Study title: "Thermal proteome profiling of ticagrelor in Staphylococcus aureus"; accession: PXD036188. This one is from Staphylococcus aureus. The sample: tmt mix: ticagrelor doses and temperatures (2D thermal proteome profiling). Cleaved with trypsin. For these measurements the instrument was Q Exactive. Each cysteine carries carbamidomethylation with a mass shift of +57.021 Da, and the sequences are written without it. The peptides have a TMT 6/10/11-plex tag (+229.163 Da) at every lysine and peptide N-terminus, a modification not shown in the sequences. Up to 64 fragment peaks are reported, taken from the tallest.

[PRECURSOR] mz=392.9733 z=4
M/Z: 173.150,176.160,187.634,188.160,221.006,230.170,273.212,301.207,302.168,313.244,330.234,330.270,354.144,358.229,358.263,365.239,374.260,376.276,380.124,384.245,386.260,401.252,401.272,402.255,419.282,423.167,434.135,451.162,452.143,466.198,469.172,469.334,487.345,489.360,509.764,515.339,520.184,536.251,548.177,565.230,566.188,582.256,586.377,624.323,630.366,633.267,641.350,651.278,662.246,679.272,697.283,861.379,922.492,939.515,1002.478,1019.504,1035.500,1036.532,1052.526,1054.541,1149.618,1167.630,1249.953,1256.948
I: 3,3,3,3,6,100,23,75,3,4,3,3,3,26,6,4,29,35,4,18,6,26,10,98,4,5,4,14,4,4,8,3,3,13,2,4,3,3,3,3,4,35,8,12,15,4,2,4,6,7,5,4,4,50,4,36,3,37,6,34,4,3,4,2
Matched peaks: no assignments
Possible identities: no reliable match